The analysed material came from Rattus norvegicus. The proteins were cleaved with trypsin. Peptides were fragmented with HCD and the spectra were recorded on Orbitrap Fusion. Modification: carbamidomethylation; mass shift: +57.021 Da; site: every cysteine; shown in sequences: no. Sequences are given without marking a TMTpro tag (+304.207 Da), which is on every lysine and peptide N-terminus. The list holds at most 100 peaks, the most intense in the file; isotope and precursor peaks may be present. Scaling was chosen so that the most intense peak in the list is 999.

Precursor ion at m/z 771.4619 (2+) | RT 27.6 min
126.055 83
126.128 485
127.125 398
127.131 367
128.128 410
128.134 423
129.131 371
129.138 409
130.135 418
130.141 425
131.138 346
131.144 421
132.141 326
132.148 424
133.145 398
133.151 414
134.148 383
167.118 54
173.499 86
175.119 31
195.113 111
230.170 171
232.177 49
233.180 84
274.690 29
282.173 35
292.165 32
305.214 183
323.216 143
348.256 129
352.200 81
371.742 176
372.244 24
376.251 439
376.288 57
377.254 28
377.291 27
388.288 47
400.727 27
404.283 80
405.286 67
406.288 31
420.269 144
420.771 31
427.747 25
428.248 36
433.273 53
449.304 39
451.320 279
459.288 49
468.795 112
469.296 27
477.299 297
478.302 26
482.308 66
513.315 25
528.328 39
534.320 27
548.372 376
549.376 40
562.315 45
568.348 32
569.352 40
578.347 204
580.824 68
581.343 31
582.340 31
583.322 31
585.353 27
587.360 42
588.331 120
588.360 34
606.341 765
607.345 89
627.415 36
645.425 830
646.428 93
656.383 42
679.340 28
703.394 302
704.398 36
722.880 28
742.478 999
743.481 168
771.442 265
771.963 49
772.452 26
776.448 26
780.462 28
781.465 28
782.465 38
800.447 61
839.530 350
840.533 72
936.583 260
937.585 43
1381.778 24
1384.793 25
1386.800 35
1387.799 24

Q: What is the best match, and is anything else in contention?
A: ATEPPPPPK (firm)

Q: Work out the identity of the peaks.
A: 742.48 (y4) | 645.43 (y3) | 606.34 (b3) | 126.13 (tag reporter) | 376.25 (b1) | 130.14 (tag reporter) | 132.15 (tag reporter) | 128.13 (tag reporter) | 131.14 (tag reporter) | 130.14 (tag reporter) | 133.15 (tag reporter) | 128.13 (tag reporter) | 129.14 (tag reporter) | 127.13 (tag reporter) | 133.15 (tag reporter) | 134.15 (tag reporter) | 548.37 (y2) | 129.13 (tag reporter) | 127.13 (tag reporter) | 839.53 (y5) | 131.14 (tag reporter) | 132.14 (tag reporter) | 703.39 (b4) | 477.30 (b2) | 451.32 (y1) | 936.58 (y6) | 578.35 (a3) | 305.21 (intact tag) | 371.74 (y4++) | 743.48 (y4 iso1) | 420.27 (y5++) | 348.26 (a1) | 588.33 (b3-H2O) | 468.80 (y6++) | 195.11 (int. PP) | 646.43 (y3 iso1) | 607.35 (b3 iso1) | 840.53 (y5 iso1) | 800.45 (b5) | 167.12 (int. PP-CO) | 459.29 (b2-H2O) | 937.59 (y6 iso1) | 549.38 (y2 iso1) | 449.30 (a2) | 627.42 (y3-H2O) | 704.40 (b4 iso1) | 292.17 (int. PPP) | 420.77 (y5++ iso1) | 377.25 (b1 iso1) | 469.30 (y6++ iso1) | 772.45 (a5) | 478.30 (b2 iso1) | 372.24 (y4++ iso1)

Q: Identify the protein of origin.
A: Cyclin-K (Ccnk, A1L1L5), residues 355 to 363; it is shared, with other genes numbering 1.

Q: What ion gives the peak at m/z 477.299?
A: m/z 477.299 = b2; the first 2 residues (AT), charge 1+.

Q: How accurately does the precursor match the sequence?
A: The calculated m/z is 771.4628, so the error is -1.2 ppm.